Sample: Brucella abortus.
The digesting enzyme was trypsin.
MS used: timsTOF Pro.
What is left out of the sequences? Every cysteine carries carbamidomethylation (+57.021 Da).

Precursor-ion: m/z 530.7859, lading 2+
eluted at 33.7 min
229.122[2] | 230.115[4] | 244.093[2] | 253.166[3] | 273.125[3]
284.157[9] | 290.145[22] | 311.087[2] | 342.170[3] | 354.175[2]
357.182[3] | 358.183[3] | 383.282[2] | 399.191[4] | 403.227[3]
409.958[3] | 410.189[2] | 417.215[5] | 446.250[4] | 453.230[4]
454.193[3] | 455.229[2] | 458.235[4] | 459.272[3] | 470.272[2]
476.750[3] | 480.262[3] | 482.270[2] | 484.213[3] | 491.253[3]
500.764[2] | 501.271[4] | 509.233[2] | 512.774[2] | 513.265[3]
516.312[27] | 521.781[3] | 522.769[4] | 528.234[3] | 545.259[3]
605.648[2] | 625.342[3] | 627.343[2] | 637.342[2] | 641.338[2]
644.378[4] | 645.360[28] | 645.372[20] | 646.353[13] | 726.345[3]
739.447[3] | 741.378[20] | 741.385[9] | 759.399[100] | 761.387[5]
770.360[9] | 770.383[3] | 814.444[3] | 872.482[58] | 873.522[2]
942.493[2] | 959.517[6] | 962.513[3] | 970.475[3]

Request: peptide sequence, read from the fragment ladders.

The neutral mass of the precursor (m/z 530.7859, 2+) is 1059.557 Da.

The y series goes from the C-terminus, and its starting value is water plus a proton (19.018):
y2 290.145: +271.127 = a gap that fits D + R (order open)
y3 403.227: +113.082 = L/I
y4 516.312: +113.085 = L/I
y5 645.360: +129.048 = E
y6 759.399: +114.039 = N
y7 872.482: +113.083 = L/I
y8 959.517: +87.035 = S
Difference between MH+ and the last y ion: 101.05 = T

Combined: TSLNELL(271.127 Da). These steps give only the mass of each gap. L = Leu or Ile.

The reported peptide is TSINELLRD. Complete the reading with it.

- RD: calculated 271.128, observed 271.127
Total: 1059.556 Da calculated, 1059.557 Da from the precursor.

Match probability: 99%
Peak annotations: 244.093 (int NE) | 273.125 (y2-NH3) | 284.157 (b3-H2O) | 290.145 (y2) | 399.191 (b4-NH3) | 403.227 (y3) | 480.262 (y8 2+) | 516.312 (y4) | 521.781 (precursor-H2O 2+) | 528.234 (b5-NH3) | 545.259 (b5) | 627.343 (y5-H2O) | 645.360 (y5) | 741.385 (y6-H2O) | 759.399 (y6) | 872.482 (y7) | 942.493 (y8-NH3) | 959.517 (y8)